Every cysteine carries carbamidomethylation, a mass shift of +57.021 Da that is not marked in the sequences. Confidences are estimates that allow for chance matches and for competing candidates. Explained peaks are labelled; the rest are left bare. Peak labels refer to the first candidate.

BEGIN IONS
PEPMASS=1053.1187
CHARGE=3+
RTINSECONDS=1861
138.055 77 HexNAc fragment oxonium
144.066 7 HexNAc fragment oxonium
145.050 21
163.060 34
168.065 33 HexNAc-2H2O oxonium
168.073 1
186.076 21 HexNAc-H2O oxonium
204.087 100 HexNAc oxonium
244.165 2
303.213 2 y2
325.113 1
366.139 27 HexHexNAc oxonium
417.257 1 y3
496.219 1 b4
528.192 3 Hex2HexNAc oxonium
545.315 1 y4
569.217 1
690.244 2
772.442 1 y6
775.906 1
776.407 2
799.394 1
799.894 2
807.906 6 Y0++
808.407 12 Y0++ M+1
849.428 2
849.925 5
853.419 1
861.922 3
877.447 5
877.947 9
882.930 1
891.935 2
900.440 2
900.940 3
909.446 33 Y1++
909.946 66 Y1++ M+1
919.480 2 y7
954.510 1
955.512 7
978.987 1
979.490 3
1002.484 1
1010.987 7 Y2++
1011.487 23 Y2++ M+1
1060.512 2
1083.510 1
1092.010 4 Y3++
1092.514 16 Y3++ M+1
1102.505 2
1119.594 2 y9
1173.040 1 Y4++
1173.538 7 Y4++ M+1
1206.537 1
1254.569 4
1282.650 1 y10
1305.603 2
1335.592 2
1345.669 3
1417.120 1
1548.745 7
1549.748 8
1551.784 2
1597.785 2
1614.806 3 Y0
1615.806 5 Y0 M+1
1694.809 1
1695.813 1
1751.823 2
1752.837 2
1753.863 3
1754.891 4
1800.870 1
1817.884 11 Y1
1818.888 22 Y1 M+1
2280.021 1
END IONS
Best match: FAN[Glycan:HexNAc2Hex7]YSIM[Oxidation]NLQNRK selected as M+2
Confidence in the match: high
Modified residues: an N-glycan of composition HexNAc2Hex7 on N3 and oxidation on M7
Calculated mass: 3154.3269 Da
Matched intensity: 75%
Bond coverage: 7 of 12
Protein match: Glutamate receptor ionotropic, NMDA 1 (Grin1, P35438)
Organism: Mus musculus
Precursor neutral mass: 3156.334 Da (M+2 peak)

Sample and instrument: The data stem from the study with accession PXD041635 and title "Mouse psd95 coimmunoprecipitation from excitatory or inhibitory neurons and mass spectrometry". The sample was obtained from Mus musculus. Sample conditions: genotype: PSD95-GFP knock-in, Cre in vGAT inhibitory neurons; neuron type: inhibitory; extract: GFP nanobody pull-down of PSD95 complexes. The digesting enzyme was trypsin. Fragmentation: HCD; instrument: LTQ.